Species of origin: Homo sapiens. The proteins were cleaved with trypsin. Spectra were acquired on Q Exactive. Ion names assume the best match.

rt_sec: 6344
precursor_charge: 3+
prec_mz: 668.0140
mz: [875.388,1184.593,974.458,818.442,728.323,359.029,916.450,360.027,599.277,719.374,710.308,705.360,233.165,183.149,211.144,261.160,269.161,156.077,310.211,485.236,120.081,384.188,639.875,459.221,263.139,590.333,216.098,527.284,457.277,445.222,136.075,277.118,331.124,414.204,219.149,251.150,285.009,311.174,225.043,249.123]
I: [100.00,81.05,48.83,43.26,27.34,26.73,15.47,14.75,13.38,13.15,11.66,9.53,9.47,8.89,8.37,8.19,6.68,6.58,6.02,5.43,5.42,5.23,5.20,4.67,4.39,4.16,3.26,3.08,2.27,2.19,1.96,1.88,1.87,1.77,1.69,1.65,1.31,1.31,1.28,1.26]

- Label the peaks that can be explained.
  F immonium	120.081
y1	156.077
PI-CO internal	183.149
PI internal	211.144
SQ internal	216.098
a2	233.165
FE-CO internal	249.123
y2-H2O	251.150
b2	261.160
y2	269.161
FE internal	277.118
VPI internal	310.211
NTD internal	331.124
y3	384.188
y4	485.236
y5	599.277
y6-H2O	710.308
b7	719.374
y6	728.323
b8	818.442
y7	875.388
y8	974.458
y10	1184.593

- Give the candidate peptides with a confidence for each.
  1) IFVGSSQVPIVFENTDLH | 99%

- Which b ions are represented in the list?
  b2, b7 and b8.

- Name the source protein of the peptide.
  Nidogen-1 (NID1, P14543), residues 442 to 459.

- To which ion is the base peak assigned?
  That's y7 at m/z 875.388, in other words the last 7 residues (FENTDLH), charge 1+.

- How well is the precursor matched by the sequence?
  -0.3 ppm, based on a calculated m/z of 668.0142.